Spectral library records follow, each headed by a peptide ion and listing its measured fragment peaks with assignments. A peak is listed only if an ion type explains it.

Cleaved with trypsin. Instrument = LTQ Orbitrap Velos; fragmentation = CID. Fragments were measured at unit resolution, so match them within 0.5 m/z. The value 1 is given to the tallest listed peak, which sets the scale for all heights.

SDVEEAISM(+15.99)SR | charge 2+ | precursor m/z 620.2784
496.19	1.00 <y4+>
609.28	0.53 <y5+>
744.31	0.48 <b7+>
611.38	0.39 <parent-H2O++>
680.32	0.39 <y6+>
809.36	0.35 <y7+>
631.22	0.27 <b6+>
978.40	0.23 <b9+>
409.18	0.19 <y3+>
938.42	0.19 <y8+>
560.22	0.15 <b5+>
831.40	0.15 <b8+>
519.34	0.14 <y9++>
497.23	0.12 <y4+ 13C>
726.32	0.11 <b7-H2O+>
681.45	0.11 <y6+ 13C>
431.29	0.10 <b4+>
262.09	0.10 <y2+>
745.35	0.08 <b7+ 13C>
960.36	0.07 <b9-H2O+>
542.34	0.07 <b5-H2O+>
979.42	0.06 <b9+ 13C>
478.25	0.05 <y4-H2O+>
302.15	0.05 <b3+>
Probability: 99%

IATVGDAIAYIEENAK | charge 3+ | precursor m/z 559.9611
590.22	1.00 <y5+>
703.32	0.70 <y6+>
488.12	0.41 <b10++>
812.48	0.40 <b9+>
747.51	0.40 <y14++>
866.33	0.36 <y7+>
479.21	0.34 <b10-H2O++>
469.18	0.34 <y8++>
461.31	0.33 <y4+>
544.74	0.32 <b11++>
741.39	0.27 <b8+>
723.38	0.27 <b8-H2O+>
704.45	0.23 <y6+ 13C>
385.29	0.23 <b4+>
628.24	0.23 <b7+>
332.12	0.23 <y3+>
352.33	0.22 <y6++>
591.32	0.22 <y5+ 13C>
937.61	0.21 <y8+>
975.47	0.21 <b10+>
371.15	0.20 <b8++>
535.82	0.18 <b11-H2O++>
Probability: 99%

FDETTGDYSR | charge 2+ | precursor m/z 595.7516
586.62	1.00 <parent-H2O++>
698.35	0.86 <y6+>
799.40	0.65 <y7+>
928.42	0.54 <y8+>
425.19	0.54 <y3+>
576.27	0.37 <b5-H2O+>
699.35	0.25 <y6+ 13C>
263.10	0.25 <b2+>
800.40	0.24 <y7+ 13C>
392.12	0.22 <b3+>
493.27	0.22 <b4+>
540.26	0.16 <y4+>
475.18	0.12 <b4-H2O+>
1043.59	0.12 <y9+>
464.93	0.11 <y8++>
766.40	0.11 <b7+>
426.32	0.10 <y3+ 13C>
580.27	0.10 <y5-NH3+>
262.19	0.08 <y2+>
494.13	0.07 <b4+ 13C>
541.26	0.07 <y4+ 13C>
Probability: 99%

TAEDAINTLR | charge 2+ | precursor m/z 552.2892
543.39	1.00 <parent-H2O++>
503.26	0.91 <y4+>
931.51	0.84 <y8+>
802.45	0.69 <y7+>
616.41	0.66 <y5+>
687.43	0.36 <y6+>
501.90	0.31 <y9++>
466.29	0.31 <y8++>
488.22	0.29 <b5+>
601.31	0.26 <b6+>
389.28	0.17 <y3+>
470.24	0.16 <b5-H2O+>
173.02	0.15 <b2+>
417.18	0.13 <b4+>
932.54	0.12 <y8+ 13C>
486.31	0.11 <y4-NH3+>
288.17	0.11 <y2+>
302.09	0.10 <b3+>
688.44	0.10 <y6+ 13C>
Probability: 99%

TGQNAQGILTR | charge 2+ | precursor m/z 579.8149
389.21	1.00 <y3+>
559.38	0.91 <y5+>
687.41	0.88 <y6+>
571.05	0.79 <parent-H2O++>
872.52	0.57 <y8+>
758.48	0.54 <y7+>
500.91	0.39 <y9++>
753.35	0.29 <b8-NH3+>
688.43	0.28 <y6+ 13C>
770.38	0.26 <b8+>
472.18	0.25 <b5+>
276.11	0.23 <y2+>
873.51	0.22 <y8+ 13C>
560.44	0.21 <y5+ 13C>
455.18	0.20 <b5-NH3+>
759.47	0.16 <y7+ 13C>
502.28	0.13 <y4+>
401.17	0.13 <b4+>
390.26	0.12 <y3+ 13C>
384.14	0.12 <b4-NH3+>
883.33	0.11 <b9+>
600.29	0.11 <b6+>
640.32	0.10 <b7-NH3+>
752.38	0.10 <b8-H2O+>
454.29	0.09 <b5-H2O+>
866.45	0.09 <b9-NH3+>
529.40	0.08 <y10++>
287.12	0.08 <b3+>
754.37	0.07 <b8-NH3+ 13C>
670.39	0.06 <y6-NH3+>
984.48	0.06 <b10+>
865.51	0.06 <b9-H2O+>
771.41	0.06 <b8+ 13C>
473.24	0.05 <b5+ 13C>
583.25	0.05 <b6-NH3+>
884.42	0.05 <b9+ 13C>
Probability: 99%

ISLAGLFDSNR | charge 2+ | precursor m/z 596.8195
638.26	1.00 <y5+>
808.34	0.52 <y7+>
555.15	0.45 <b6+>
587.59	0.40 <parent-H2O++>
879.49	0.26 <y8+>
639.25	0.24 <y5+ 13C>
751.40	0.21 <y6+>
809.33	0.17 <y7+ 13C>
527.29	0.16 <a6+>
442.19	0.14 <b5+>
556.20	0.13 <b6+ 13C>
314.09	0.11 <b3+>
880.48	0.09 <y8+ 13C>
752.39	0.08 <y6+ 13C>
385.19	0.07 <b4+>
537.29	0.07 <b6-H2O+>
Probability: 99%